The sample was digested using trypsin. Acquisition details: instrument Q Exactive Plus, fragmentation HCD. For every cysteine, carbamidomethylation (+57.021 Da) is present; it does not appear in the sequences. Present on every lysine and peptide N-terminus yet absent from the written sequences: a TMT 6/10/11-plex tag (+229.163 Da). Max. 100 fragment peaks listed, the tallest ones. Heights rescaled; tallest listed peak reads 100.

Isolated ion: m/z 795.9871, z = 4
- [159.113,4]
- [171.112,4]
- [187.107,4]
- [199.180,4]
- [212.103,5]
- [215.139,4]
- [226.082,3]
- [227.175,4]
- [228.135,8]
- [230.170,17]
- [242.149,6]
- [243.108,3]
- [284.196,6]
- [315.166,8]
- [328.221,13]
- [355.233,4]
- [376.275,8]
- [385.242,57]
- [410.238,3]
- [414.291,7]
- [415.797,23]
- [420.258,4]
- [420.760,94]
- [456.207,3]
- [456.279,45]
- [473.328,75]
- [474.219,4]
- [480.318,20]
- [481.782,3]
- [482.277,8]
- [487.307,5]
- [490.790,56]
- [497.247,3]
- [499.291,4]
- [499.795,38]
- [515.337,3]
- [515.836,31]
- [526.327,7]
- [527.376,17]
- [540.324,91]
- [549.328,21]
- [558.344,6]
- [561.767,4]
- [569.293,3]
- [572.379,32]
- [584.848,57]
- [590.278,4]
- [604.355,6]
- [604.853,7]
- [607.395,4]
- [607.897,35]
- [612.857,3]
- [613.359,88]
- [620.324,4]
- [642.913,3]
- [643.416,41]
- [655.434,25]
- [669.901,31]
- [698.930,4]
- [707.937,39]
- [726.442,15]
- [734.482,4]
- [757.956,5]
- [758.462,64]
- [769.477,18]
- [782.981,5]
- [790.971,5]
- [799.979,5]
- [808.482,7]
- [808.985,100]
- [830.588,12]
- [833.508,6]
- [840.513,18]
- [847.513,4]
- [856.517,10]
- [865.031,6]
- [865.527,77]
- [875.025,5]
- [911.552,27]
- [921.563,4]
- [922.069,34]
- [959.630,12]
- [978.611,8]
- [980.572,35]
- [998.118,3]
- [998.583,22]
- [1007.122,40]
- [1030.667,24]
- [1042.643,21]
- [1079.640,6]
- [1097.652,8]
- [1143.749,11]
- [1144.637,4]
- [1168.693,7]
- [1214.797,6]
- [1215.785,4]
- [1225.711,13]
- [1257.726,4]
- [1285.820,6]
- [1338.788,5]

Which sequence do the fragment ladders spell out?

The precursor at m/z 795.9871, charge 4+, has a neutral mass of 3179.919 Da.

Reading from the C-terminal end, the y series starts at water plus a proton (19.018):
y1 376.275: +357.257 = K(+229.16)
y2 473.328: +97.053 = P
y3 830.588: +357.260 = K(+229.16)
y4 959.630: +129.042 = E
y5 1030.667: +71.037 = A
y6 1143.749: +113.082 = L/I
y7 1214.797: +71.048 = A
y8 1285.820: +71.023 = A
From the last y ion to the whole peptide (MH+): 1895.11 = an unassigned stretch

b ladder as read from the N-terminus, with a proton (1.007) as the base:
b2 414.291: +413.284 = possibly A + L/I, after taking off the terminal +229.16 (order not shown)
b3 527.376: +113.085 = L/I
b4 655.434: +128.058 = Q
b5 769.477: +114.043 = N
b6 840.513: +71.036 = A
b7 911.552: +71.039 = A
b8 998.583: +87.031 = S
b9 1097.652: +99.069 = V
b10 1168.693: +71.041 = A
b11 1225.711: +57.018 = G
b12 1338.788: +113.077 = L/I

b 1338.788 plus y 1285.820 differs from the neutral mass plus two protons by 557.33 = an unassigned stretch

From these steps alone: [413.284 Da]LQNAASVAGL[557.33 Da]AALAEKPK. Read L as L or I.

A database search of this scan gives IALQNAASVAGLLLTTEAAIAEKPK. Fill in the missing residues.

[+229.1629]-IA accounts for the 413.284 gap (calc. 413.284).
LLTTE accounts for the 557.33 gap (calc. 557.306).
Calculated mass 3179.910 Da; observed 3179.919 Da.

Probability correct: 99%
Assignments: 376.275 [y1]; 473.328 [y2]; 830.588 [y3]; 415.797 [y3^2]; 959.630 [y4]; 480.318 [y4^2]; 1030.667 [y5]; 515.836 [y5^2]; 1143.749 [y6]; 572.379 [y6^2]; 1214.797 [y7]; 607.897 [y7^2]; 1285.820 [y8]; 643.416 [y8^2]; 707.937 [y9^2]; 758.462 [y10^2]; 808.985 [y11^2]; 865.527 [y12^2]; 922.069 [y13^2]; 978.611 [y14^2]; 1007.122 [y15^2]; 1042.643 [y16^2]; 414.291 [b2]; 527.376 [b3]; 655.434 [b4]; 769.477 [b5]; 840.513 [b6]; 911.552 [b7]; 998.583 [b8]; 1097.652 [b9]; 1168.693 [b10]; 1225.711 [b11]; 1338.788 [b12]; 698.930 [y9-H2O^2]; 799.979 [y11-H2O^2]; 856.517 [y12-H2O^2]; 998.118 [y15-H2O^2]; 980.572 [b8-H2O]; 1079.640 [b9-H2O]; 159.113 [SV-CO internal]; 171.112 [VA internal]; 187.107 [SV internal]; 199.180 [LL-CO internal]; 215.139 [LT internal]; 227.175 [LL internal]; 228.135 [VAG internal]; 242.149 [LQ internal]; 243.108 [QN internal]; 284.196 [GLL internal]; 315.166 [SVAG internal]; 328.221 [LLT internal]; 355.233 [AGLL internal]; 487.307 [EK internal]; 558.344 [AEK internal]; 230.170 [whole tag]